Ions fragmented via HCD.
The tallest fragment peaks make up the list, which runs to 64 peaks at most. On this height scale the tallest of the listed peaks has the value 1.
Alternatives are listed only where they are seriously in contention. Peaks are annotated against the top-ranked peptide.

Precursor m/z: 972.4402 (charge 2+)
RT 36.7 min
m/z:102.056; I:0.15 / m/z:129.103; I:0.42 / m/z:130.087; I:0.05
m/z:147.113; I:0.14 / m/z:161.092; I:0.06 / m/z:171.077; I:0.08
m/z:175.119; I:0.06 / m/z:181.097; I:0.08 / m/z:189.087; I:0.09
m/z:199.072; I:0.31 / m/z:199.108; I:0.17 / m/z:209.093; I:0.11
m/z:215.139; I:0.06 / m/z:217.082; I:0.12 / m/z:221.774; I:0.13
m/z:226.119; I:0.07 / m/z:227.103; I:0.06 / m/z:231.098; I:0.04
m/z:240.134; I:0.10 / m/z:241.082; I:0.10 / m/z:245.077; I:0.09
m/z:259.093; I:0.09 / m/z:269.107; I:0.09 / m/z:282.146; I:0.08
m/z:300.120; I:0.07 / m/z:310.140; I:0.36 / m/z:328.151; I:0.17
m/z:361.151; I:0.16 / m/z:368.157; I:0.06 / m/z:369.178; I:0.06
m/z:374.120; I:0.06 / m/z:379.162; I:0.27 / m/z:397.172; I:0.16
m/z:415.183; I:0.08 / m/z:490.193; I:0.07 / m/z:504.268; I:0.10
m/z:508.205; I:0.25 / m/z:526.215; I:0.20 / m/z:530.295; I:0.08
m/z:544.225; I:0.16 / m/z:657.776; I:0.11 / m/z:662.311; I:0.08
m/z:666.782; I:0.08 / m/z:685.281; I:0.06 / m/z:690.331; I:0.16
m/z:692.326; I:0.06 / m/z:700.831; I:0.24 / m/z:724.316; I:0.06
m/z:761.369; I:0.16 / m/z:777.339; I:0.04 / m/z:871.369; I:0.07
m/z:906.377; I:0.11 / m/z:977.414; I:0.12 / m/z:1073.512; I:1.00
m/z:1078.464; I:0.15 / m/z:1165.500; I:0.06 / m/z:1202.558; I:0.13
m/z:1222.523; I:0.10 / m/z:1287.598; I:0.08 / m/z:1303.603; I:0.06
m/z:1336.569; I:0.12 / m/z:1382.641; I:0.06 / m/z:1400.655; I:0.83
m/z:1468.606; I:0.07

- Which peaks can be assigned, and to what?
  y10 at 1073.51 | y13 at 1400.66 | y1-H2O at 129.10 | b3-H2O at 310.14 | SE-H2O internal at 199.07 | y13++ at 700.83 | b5-H2O at 526.22 | a2 at 199.11 | b3 at 328.15 | b5 at 544.23 | y6 at 690.33 | y7 at 761.37 | b4-H2O at 397.17 | a1 at 102.06 | y1 at 147.11 | y11 at 1202.56 | SE internal at 217.08 | b2-H2O at 209.09 | y4 at 504.27 | ED internal at 245.08 | TS internal at 189.09 | b4 at 415.18 | TS-H2O internal at 171.08 | b8 at 871.37 | b7-H2O at 724.32 | y12 at 1303.60 | TS-CO internal at 161.09 | b11-H2O at 1165.50 | y13-H2O at 1382.64 | b2 at 227.10 | y1-NH3 at 130.09 | TE internal at 231.10

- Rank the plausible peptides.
  EPTSEPTEPSQAGEDLEK 0.99
Further peaks fit a co-eluting peptide: KREEEEEEEGSIMNGSTAEDEEQTR/3 at m/z 971.42, with y1 at 175.12 | y5 at 662.31 | y6 at 777.34 | y7 at 906.38 | y8 at 977.41 | y9 at 1078.46 | y11 at 1222.52 | y12 at 1336.57